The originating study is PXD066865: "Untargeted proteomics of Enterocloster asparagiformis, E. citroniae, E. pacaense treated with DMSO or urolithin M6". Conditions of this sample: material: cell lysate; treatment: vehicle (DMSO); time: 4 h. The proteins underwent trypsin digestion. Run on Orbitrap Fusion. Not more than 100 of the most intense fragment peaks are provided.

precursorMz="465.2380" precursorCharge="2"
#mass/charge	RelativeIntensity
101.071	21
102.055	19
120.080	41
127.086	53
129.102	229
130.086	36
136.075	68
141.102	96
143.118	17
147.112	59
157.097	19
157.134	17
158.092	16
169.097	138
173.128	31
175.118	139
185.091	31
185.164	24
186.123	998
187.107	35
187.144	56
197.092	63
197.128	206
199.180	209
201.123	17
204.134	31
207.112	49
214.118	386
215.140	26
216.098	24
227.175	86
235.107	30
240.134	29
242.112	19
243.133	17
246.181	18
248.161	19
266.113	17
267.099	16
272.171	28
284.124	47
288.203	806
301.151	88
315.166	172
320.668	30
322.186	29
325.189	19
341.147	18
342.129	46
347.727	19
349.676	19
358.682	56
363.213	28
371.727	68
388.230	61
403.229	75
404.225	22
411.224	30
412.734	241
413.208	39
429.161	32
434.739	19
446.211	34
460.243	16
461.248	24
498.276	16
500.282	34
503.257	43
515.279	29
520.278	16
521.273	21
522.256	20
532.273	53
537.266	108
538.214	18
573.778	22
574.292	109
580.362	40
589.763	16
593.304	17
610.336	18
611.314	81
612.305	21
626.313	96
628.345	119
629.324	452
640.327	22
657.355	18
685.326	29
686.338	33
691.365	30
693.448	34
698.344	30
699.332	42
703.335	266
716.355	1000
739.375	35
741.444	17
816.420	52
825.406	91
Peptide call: NVSPEDIR, 0.99
PTMs: none | Formula: C38H64N12O15 | Theoretical neutral mass: 928.4614 Da | Explained intensity: 57% | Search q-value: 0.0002 | Species: Enterocloster citroniae | Precursor neutral mass: 928.461 Da | Residues whose order the peaks leave open: N1-V2
Explained peaks: 102.06 = E immonium | 157.10 = internal-SP-28 | 158.09 = y1-17 | 169.10 = internal-VS-18 | 175.12 = y1 | 185.09 = internal-SP | 186.12 = a2 | 187.11 = internal-VS | 197.09 = b2-17 | 214.12 = b2 | 284.12 = b3-17 | 288.20 = y2 | 301.15 = b3 | 315.17 = y5^2 | 342.13 = internal-PED | 349.68 = y6-18^2 | 358.68 = y6^2 | 403.23 = y3 | 429.16 = internal-SPED | 532.27 = y4 | 611.31 = y5-18 | 629.32 = y5 | 698.34 = y6-18 | 699.33 = y6-17 | 716.36 = y6